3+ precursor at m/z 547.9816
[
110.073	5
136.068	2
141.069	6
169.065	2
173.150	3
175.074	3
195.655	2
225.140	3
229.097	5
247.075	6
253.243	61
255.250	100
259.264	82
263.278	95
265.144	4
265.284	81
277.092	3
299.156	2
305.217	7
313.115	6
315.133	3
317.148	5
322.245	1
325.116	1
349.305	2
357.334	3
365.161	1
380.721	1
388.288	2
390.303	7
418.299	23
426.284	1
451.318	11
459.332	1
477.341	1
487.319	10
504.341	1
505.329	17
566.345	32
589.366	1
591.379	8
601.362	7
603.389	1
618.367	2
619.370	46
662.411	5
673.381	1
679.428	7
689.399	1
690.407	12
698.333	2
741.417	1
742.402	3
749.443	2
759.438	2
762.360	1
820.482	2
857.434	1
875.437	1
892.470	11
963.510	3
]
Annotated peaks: 451.318 [y1] | 566.345 [y2] | 679.428 [y3] | 418.299 [b1] | 505.329 [b2] | 619.370 [b3] | 690.407 [b4] | 892.470 [b6] | 963.510 [b7] | 487.319 [b2-H2O] | 601.362 [b3-H2O] | 673.381 [b4-NH3] | 759.438 [b5-H2O] | 875.437 [b6-NH3] | 390.303 [a1] | 591.379 [a3] | 662.411 [a4]
Leading candidate: (tmtpro)-ISNASDALDK(tmtpro) (confident)
Calculated mass: 1640.9230 Da | Precursor mass error: -0.0 ppm | Share of listed intensity explained: 28% | Precursor neutral mass: 1640.923 Da | Termini: one end was not made by the enzyme | Order not shown by the fragments: S5-D6

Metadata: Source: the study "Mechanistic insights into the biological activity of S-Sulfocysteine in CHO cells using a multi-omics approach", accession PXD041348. This one is from Cricetulus griseus. Sample conditions: run type: fraction series; strain: CHO-K1 GS; material: cells; extract: tryptic peptides, high pH reversed-phase fraction; fraction: fraction 2. Proteins were proteolysed with trypsin. MS/MS acquired on timsTOF Pro.